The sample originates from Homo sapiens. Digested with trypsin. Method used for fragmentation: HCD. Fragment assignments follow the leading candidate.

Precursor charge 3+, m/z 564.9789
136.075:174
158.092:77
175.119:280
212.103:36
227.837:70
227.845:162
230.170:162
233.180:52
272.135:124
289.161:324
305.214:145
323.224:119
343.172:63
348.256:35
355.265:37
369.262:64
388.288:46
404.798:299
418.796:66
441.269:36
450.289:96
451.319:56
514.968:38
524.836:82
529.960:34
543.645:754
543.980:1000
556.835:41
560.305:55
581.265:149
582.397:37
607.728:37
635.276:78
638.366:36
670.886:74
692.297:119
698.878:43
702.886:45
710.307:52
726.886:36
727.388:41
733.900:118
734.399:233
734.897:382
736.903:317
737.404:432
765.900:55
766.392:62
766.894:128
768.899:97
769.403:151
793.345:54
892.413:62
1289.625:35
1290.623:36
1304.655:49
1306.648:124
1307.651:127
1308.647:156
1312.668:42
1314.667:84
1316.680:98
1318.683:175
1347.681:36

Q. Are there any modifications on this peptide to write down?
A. Yes, specifically a TMTpro tag on the N-terminus, a TMTpro tag on K1 and oxidation on M3.

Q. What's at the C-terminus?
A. Arginine [R].

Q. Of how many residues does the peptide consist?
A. It has 8 residues.

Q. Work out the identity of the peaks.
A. 175.119 (y1 +R), 289.161 (y2 +N), 581.265 (y4 +YE), 710.307 (y5 +E), 369.262 (b1^2 +[+304.2071]-K[+304.2071]), 418.796 (b2^2 +V), 556.835 (b4^2 +M[+15.9949]E), 638.366 (b5^2 +Y), 702.886 (b6^2 +E), 158.092 (y1-NH3), 272.135 (y2-NH3), 692.297 (y5-H2O), 793.345 (y6-CH4SO), 892.413 (y7-CH4SO), 543.645 (precursor-CH4SO^3), 136.075 (imm Y), 305.214 (tag ion), 543.980 (precursor-CH4SO^3+i)

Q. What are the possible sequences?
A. [+304.2071]-K[+304.2071]VM[+15.9949]EYENR (very strong, 99%)